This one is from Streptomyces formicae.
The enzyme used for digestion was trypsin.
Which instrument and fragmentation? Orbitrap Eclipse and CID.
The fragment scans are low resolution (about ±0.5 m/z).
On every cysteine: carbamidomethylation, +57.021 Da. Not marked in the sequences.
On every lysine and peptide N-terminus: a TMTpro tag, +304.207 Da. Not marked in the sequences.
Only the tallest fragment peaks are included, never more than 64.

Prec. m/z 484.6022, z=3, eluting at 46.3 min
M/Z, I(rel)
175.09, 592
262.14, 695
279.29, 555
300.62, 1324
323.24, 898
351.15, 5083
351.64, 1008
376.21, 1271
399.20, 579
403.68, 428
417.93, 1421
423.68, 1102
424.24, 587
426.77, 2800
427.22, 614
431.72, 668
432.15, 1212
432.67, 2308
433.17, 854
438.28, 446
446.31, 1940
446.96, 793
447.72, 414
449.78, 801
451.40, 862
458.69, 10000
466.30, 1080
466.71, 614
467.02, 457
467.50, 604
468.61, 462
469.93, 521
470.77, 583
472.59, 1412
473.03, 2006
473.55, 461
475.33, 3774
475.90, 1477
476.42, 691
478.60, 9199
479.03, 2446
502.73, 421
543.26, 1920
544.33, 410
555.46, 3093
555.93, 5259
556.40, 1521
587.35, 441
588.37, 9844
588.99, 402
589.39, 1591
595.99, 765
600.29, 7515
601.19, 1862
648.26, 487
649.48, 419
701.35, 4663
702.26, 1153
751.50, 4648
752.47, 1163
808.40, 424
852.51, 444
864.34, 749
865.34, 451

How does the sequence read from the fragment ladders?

In neutral form, the 3+ precursor at m/z 484.6022 has a mass of 1450.785 Da.

Series: y; read from: C-terminus; start: water plus a proton (19.018):
y1 175.09: +156.07 = R
y2 262.14: +87.05 = S
y3 399.20: +137.06 = H
y5 543.26: +144.06 = a gap that may be G + S (this step gives no order)
y6 600.29: +57.03 = G
y7 701.35: +101.06 = T
y8 864.34: +162.99 = Y
Step from the final y ion to the whole peptide (MH+): 587.45 = a gap that may be P + W, after taking off the terminal +304.21 (this step gives no order)

b-ion series, N-terminus onward, starting at 1.007 (a proton):
b1 376.21: +375.20 = A with the terminal +304.21
b2 475.33: +99.12 = V
b3 588.37: +113.04 = L/I
b4 751.50: +163.13 = Y
b5 852.51: +101.01 = T

Partial sequence: AVLYTG<144.06>HSR. Leu and Ile weigh the same, so both are written L.

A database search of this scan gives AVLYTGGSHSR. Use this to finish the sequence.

144.06: GS, 144.053 by calculation
Total: 1450.785 Da calculated, 1450.785 Da from the precursor.

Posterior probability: 99%
Fragment annotation: b3 588.37, precursor-18(3+) 478.60, y6 600.29, y7(2+) 351.15, y7 701.35, b4 751.50, b2 475.33, b5(2+) 426.77, y8(2+) 432.67, b6-18(2+) 446.31, y5 543.26, y6 13C 601.19, b5-18(2+) 417.93, y6(2+) 300.62, b1 376.21, b4 13C 752.47, y7 13C 702.26, y8-18(2+) 423.68, b9(2+) 595.99, y8 864.34, y2 262.14, y1 175.09, y3 399.20, y8 13C 865.34, b5 852.51, y5 13C 544.33